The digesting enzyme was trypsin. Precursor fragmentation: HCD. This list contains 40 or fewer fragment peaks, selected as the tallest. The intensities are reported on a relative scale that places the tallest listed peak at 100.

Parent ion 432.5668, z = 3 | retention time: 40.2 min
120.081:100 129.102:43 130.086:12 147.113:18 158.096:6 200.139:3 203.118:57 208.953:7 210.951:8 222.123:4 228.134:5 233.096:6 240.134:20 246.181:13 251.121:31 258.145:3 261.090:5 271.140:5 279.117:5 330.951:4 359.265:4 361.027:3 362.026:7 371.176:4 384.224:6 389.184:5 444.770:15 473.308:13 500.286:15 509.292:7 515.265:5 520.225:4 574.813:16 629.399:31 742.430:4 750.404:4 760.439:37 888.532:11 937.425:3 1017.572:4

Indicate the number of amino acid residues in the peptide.
11 residues long.

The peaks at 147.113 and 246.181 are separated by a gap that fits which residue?
The separation is 99.068, consistent with valine (V) at residue mass 99.068.

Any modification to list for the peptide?
Negative.

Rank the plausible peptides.
FMEKMGVNIVK
Estimated confidence: 99%

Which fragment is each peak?
y1 at 147.113, y2 at 246.181, y3 at 359.265, y4 at 473.308, y6 at 629.399, y7 at 760.439, y8 at 888.532, y8^2 at 444.770, y9 at 1017.572, y9^2 at 509.292, y10^2 at 574.813, b2 at 279.117, b8 at 937.425, y1-H2O at 129.102, y1-NH3 at 130.086, y9-H2O^2 at 500.286, a2 at 251.121, internal NI-CO at 200.139, internal NI at 228.134, internal ME-CO at 233.096, internal EK-H2O at 240.134, internal EK at 258.145, internal ME at 261.090, internal GVN at 271.140, internal MEK-H2O at 371.176, internal GVNI at 384.224, internal MEK at 389.184, internal MEKM at 520.225, Imm-F at 120.081

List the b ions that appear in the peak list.
b2 and b8.

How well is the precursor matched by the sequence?
Computed m/z 432.5665, giving +0.6 ppm error.